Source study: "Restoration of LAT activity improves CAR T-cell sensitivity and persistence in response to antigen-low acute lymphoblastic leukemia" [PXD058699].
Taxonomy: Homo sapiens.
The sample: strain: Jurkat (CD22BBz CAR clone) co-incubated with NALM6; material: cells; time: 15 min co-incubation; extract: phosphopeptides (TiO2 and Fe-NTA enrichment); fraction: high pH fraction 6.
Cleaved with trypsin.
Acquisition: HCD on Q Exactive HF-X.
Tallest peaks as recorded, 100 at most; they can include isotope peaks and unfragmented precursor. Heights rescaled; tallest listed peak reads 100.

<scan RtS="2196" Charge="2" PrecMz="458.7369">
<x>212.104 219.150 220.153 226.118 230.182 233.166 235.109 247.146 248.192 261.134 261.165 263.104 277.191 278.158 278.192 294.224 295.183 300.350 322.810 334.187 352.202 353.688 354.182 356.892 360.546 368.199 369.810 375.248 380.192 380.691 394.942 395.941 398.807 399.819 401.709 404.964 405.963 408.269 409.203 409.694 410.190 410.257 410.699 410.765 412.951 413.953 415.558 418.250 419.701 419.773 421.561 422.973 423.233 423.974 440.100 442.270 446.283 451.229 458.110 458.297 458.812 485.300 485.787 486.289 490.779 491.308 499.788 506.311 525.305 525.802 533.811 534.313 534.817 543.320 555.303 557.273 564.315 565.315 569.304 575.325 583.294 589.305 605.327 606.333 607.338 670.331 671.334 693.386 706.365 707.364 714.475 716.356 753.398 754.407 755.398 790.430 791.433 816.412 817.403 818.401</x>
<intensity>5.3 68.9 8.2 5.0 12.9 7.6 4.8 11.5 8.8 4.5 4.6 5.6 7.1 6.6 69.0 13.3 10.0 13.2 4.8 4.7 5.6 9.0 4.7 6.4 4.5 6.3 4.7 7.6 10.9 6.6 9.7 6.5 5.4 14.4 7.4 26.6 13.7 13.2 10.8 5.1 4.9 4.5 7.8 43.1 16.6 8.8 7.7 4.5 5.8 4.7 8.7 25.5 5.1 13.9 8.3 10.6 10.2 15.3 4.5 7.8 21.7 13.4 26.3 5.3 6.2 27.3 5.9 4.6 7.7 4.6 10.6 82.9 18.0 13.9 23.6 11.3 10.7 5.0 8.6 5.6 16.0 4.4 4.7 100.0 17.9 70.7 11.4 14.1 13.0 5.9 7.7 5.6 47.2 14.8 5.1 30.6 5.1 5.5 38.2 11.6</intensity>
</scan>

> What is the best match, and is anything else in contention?
VFDM(+15.99)LNR(+6.02)
Assignment confidence: high

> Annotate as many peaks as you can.
y5-CH4SO 606.33, y5 670.33, a2 219.15, y6-CH4SO 753.40, y6 817.40, y4-CH4SO 491.31, y4 555.30, y5-CH4SO isotope 607.34, y6-CH4SO isotope 754.41, y3 408.27, y6 isotope 818.40, b2 247.15, y5 isotope 671.33, y6++ 409.20, y2 295.18, a2 isotope 220.15, y4++ 278.16